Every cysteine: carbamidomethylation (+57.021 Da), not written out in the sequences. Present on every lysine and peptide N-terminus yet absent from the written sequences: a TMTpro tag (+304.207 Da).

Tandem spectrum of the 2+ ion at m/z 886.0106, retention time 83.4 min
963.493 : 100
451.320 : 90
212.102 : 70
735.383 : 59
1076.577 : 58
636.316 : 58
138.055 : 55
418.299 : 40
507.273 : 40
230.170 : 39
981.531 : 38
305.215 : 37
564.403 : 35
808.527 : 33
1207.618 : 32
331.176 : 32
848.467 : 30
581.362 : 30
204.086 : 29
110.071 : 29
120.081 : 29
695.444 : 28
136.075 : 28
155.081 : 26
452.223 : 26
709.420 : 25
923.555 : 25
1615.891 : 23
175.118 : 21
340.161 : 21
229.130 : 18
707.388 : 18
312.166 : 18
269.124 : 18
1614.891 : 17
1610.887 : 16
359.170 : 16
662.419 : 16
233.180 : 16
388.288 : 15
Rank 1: SDEVIDLMIK
Estimated probability: 99%
Modified residues: only the fixed ones; Molecular formula: C66[13C]14H137N13[15N]4O24S; Monoisotopic mass: 1770.0094 Da; Error: -1.6 ppm; Explained intensity: 48%; Bond coverage: 8 of 9; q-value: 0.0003; Protein match: PHD finger protein 10 (PHF10, Q8WUB8); Observed mass: 1770.007 Da
Annotated peaks:
963.493 : 100 "b6"
451.320 : 90 "y1"
212.102 : 70 "?"
735.383 : 59 "b4"
1076.577 : 58 "b7"
636.316 : 58 "b3"
138.055 : 55 "?"
418.299 : 40 "?"
507.273 : 40 "b2"
230.170 : 39 "?"
981.531 : 38 "?"
305.215 : 37 "cleaved tag"
564.403 : 35 "y2"
808.527 : 33 "y4"
1207.618 : 32 "b8"
331.176 : 32 "?"
848.467 : 30 "b5"
581.362 : 30 "?"
204.086 : 29 "?"
110.071 : 29 "?"
120.081 : 29 "?"
695.444 : 28 "y3"
136.075 : 28 "?"
155.081 : 26 "?"
452.223 : 26 "?"
709.420 : 25 "?"
923.555 : 25 "y5"
1615.891 : 23 "?"
175.118 : 21 "?"
340.161 : 21 "?"
229.130 : 18 "?"
707.388 : 18 "a4"
312.166 : 18 "?"
269.124 : 18 "?"
1614.891 : 17 "?"
1610.887 : 16 "?"
359.170 : 16 "?"
662.419 : 16 "?"
233.180 : 16 "?"
388.288 : 15 "?"

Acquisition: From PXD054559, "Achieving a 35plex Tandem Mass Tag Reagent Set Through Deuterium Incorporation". Organism(s): Homo sapiens. Experimental condition: material: cells. The digest was prepared with trypsin. Tandem mass spectra were obtained by HCD.